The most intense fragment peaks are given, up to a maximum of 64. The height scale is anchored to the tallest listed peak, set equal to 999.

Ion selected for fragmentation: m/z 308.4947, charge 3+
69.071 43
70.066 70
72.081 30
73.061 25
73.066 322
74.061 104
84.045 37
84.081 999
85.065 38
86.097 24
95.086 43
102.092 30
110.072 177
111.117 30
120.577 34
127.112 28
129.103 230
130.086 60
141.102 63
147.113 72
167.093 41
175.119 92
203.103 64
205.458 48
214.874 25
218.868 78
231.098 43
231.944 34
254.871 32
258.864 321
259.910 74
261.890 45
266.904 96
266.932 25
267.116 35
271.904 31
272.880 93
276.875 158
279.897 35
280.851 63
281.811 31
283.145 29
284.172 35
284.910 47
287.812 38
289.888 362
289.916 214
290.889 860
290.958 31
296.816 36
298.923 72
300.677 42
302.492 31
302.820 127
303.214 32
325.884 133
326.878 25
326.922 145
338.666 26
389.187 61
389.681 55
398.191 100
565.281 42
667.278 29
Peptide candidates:
- KKMMEEK (confidence 80%)
Peak annotations: 74.061: y1++; 84.045: imm. E-H2O; 84.081: imm. K-NH3; 129.103: b2++; 130.086: y1-NH3; 147.113: y1; 203.103: y3++; 302.492: parent-H2O+++; 302.820: parent-NH3+++; 389.187: b6++; 389.681: y6-NH3++; 398.191: y6++; 667.278: y5

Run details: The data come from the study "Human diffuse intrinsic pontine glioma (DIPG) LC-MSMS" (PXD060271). Species sampled: Homo sapiens. The digestion used trypsin. MS2 spectra: HCD, acquired on Q Exactive HF.